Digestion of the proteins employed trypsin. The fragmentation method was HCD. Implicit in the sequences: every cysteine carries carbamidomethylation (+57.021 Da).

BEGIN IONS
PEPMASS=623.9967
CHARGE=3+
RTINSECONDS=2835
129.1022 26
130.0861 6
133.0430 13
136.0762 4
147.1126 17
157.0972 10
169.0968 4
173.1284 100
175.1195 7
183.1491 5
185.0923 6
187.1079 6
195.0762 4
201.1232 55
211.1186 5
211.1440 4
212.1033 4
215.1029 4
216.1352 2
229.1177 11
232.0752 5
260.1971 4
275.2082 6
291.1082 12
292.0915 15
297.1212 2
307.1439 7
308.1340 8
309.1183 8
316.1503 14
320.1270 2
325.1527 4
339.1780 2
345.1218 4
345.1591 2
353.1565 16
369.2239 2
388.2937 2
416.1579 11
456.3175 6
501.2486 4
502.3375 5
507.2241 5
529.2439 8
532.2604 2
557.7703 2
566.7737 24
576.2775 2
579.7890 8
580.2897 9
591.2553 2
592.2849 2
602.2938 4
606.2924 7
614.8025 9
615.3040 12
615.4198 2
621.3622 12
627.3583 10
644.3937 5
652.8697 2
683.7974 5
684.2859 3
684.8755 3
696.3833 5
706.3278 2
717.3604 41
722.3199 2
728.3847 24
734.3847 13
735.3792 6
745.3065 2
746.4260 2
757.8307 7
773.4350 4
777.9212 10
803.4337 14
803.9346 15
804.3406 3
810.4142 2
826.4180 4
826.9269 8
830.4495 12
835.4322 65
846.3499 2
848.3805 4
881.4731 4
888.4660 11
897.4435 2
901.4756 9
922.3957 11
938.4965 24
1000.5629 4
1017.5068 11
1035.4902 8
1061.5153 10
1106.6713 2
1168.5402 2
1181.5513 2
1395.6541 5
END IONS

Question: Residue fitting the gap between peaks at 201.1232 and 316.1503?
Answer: Spacing 115.0271 -> aspartate (D), residue mass 115.0269.

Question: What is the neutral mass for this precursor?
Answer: 1868.968 Da. Working: subtract the proton mass 1.00728 from the m/z, then multiply by 3.

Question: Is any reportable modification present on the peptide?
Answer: Yes (oxidation on M7).

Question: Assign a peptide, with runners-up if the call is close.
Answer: TVDVSDM[+15.9949]GPSHIINIKK, 0.99

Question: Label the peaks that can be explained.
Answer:
173.1284: a2
835.4322: y15++
201.1232: b2
129.1022: y1-H2O
728.3847: y13++
147.1126: y1
803.9346: y15-CH4SO++ isotope
803.4337: y15-CH4SO++
316.1503: b3
627.3583: y11++
777.9212: y14++
826.9269: y15-NH3++
130.0861: y1-NH3
275.2082: y2
502.3375: y4
696.3833: y13-CH4SO++
826.4180: y15-H2O++
684.8755: y12++
1106.6713: y10
652.8697: y12-CH4SO++
615.4198: y5
388.2937: y3